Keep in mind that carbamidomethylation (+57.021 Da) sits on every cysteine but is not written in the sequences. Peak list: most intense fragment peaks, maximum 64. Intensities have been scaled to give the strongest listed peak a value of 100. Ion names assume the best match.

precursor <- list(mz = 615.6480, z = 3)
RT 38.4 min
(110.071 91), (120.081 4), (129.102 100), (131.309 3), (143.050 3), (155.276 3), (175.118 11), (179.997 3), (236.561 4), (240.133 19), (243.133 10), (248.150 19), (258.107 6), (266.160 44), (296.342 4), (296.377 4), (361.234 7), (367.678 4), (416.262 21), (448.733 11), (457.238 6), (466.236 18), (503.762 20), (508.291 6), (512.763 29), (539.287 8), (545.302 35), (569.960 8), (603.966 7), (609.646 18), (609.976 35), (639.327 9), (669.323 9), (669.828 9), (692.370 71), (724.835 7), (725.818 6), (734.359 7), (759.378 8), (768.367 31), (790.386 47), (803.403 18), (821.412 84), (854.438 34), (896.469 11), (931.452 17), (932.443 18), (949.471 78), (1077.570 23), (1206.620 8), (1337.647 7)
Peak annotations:
110.071 imm H
120.081 imm F
175.118 y1+
243.133 internal-LE
248.150 b2-H2O+
258.107 internal-QE
266.160 b2+
361.234 b3-H2O+
416.262 y3+
448.733 b7++
466.236 y7-H2O++
503.762 b8-H2O++
508.291 b4+
512.763 b8++
539.287 y8++
545.302 y4+
569.960 y13+++
609.646 prec-H2O+++
609.976 prec-NH3+++
639.327 b5+
669.323 y10++
669.828 y10++ iso1
692.370 y5+
724.835 y11-H2O++
768.367 b6+
790.386 y12++
803.403 y6-H2O+
821.412 y6+
854.438 y13++
896.469 b7+
931.452 y7-H2O+
932.443 y7-NH3+
949.471 y7+
1077.570 y8+
1337.647 y10+
Putative IDs:
#1 HKLEMEKQEFEQLR | 99%
Modified residues: none
Elemental formula: C80H129N23O25S
Monoisotopic mass: 1843.9251 Da
Bonds covered: 11 of 13

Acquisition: Organism(s): Homo sapiens. Proteins were cut into peptides with trypsin. The fragments were produced by HCD.